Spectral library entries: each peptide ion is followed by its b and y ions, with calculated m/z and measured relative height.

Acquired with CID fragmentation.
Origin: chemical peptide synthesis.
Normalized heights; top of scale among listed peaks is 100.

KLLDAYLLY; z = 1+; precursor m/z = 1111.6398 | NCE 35
983.545, 1 (y8)
930.566, 100 (b8)
870.461, 1 (y7)
817.482, 43 (b7)
757.377, 1 (y6)
704.398, 15 (b6)
642.350, 1 (y5)
571.313, 1 (y4)
541.334, 3 (b5)
470.297, 5 (b4)
408.249, 1 (y3)
355.270, 2 (b3)

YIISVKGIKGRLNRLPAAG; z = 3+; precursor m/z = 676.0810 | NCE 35
1322.802, 1 (y13)
1265.780, 1 (y12)
1215.757, 1 (b11)
1152.696, 1 (y11)
1059.656, 1 (b10)
1024.601, 2 (y10)
1002.635, 1 (b9)
967.580, 1 (y9)
940.583, 4 (b17^2)
932.086, 4 (y18^2)
875.544, 100 (y17^2)
874.540, 2 (b8)
856.538, 3 (b15^2)
819.002, 68 (y16^2)
811.478, 3 (y8)
799.996, 2 (b14^2)
775.486, 20 (y15^2)
761.456, 3 (b7)
725.952, 22 (y14^2)
721.946, 1 (b13^2)
704.434, 2 (b6)
698.394, 4 (y7)
664.924, 11 (b12^2)
661.904, 27 (y13^2)
633.394, 6 (y12^2)
608.382, 5 (b11^2)
584.352, 64 (y6)
576.852, 4 (y11^2)
576.339, 4 (b5)
530.332, 3 (b10^2)
512.804, 5 (y10^2)
484.293, 2 (y9^2)
477.271, 3 (b4)
428.250, 3 (y5)
406.243, 1 (y8^2)
390.239, 2 (b3)
381.231, 1 (b7^2)
315.166, 2 (y4)
277.155, 7 (b2)

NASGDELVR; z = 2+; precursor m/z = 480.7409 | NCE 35
846.432, 1 (y8)
786.363, 3 (b8)
775.394, 100 (y7)
688.362, 38 (y6)
687.294, 2 (b7)
631.341, 5 (y5)
574.210, 1 (b6)
516.314, 4 (y4)
445.168, 2 (b5)
423.719, 9 (y8^2)
388.201, 3 (y7^2)
387.271, 4 (y3)
344.685, 1 (y6^2)
330.141, 1 (b4)
316.174, 1 (y5^2)
274.187, 5 (y2)
273.119, 4 (b3)
186.087, 27 (b2)
175.119, 4 (y1)

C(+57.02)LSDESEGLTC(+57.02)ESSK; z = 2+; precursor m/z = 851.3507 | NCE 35
1555.589, 8 (b14)
1541.664, 1 (y14)
1468.557, 5 (b13)
1428.579, 64 (y13)
1381.525, 9 (b12)
1341.547, 22 (y12)
1252.482, 6 (b11)
1226.521, 28 (y11)
1097.478, 77 (y10)
1092.451, 12 (b10)
1010.446, 36 (y9)
991.404, 29 (b9)
881.403, 88 (y8)
878.320, 6 (b8)
824.382, 34 (y7)
821.298, 21 (b7)
771.335, 4 (y14^2)
714.793, 4 (y13^2)
711.298, 100 (y6)
692.256, 11 (b6)
671.277, 1 (y12^2)
613.764, 2 (y11^2)
610.250, 69 (y5)
605.224, 18 (b5)
549.243, 1 (y10^2)
476.181, 10 (b4)
450.219, 7 (y4)
441.205, 6 (y8^2)
361.154, 10 (b3)
321.177, 9 (y3)
274.122, 10 (b2)

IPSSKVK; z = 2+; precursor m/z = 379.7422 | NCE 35
645.393, 33 (y6)
612.372, 17 (b6)
548.340, 25 (y5)
513.303, 4 (b5)
461.308, 5 (y4)
385.208, 1 (b4)
374.276, 6 (y3)
323.200, 100 (y6^2)
306.689, 3 (b6^2)
298.176, 2 (b3)
274.674, 4 (y5^2)
257.155, 7 (b5^2)
246.181, 4 (y2)
231.158, 9 (y4^2)
211.144, 9 (b2)
147.113, 8 (y1)